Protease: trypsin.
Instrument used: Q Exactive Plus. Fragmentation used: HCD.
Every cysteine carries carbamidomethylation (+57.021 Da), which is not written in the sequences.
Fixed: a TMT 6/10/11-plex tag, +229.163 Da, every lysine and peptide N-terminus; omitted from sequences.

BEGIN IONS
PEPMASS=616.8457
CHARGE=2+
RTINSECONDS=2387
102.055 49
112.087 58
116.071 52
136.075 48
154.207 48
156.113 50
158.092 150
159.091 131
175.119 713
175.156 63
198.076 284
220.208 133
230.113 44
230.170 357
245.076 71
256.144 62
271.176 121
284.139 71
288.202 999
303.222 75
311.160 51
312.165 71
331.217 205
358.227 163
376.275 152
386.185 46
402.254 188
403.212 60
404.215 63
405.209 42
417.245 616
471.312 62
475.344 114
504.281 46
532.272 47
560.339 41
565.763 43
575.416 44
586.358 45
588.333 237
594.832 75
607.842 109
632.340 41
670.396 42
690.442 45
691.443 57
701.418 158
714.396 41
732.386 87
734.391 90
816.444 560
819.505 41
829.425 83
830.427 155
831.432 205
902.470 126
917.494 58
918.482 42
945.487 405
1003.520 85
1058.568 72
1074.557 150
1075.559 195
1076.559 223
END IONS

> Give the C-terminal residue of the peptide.
The residue is arginine (R).

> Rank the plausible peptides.
1. TAWIDELR [0.99]

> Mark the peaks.
288.202 = y2; 175.119 = y1; 417.245 = y3; 816.444 = b5; 945.487 = b6; 230.170 = tag ion; 588.333 = b3; 831.432 = y6; 331.217 = b1; 402.254 = b2; 701.418 = b4; 158.092 = y1-NH3; 159.091 = immonium W; 902.470 = y7; 271.176 = y2-NH3; 607.842 = p-H2O^2; 303.222 = a1; 1058.568 = b7; 245.076 = DE internal; 917.494 = a6; 112.087 = immonium R-NH3; 102.055 = immonium E; 532.272 = y4; 560.339 = a3

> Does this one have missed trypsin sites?
The peptide contains none.

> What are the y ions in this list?
y1, y2, y3, y4, y6 and y7.

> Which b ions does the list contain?
b1, b2, b3, b4, b5, b6 and b7.

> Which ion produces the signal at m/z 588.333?
The signal at m/z 588.333 corresponds to b3, namely the first 3 residues (TAW), charge 1+.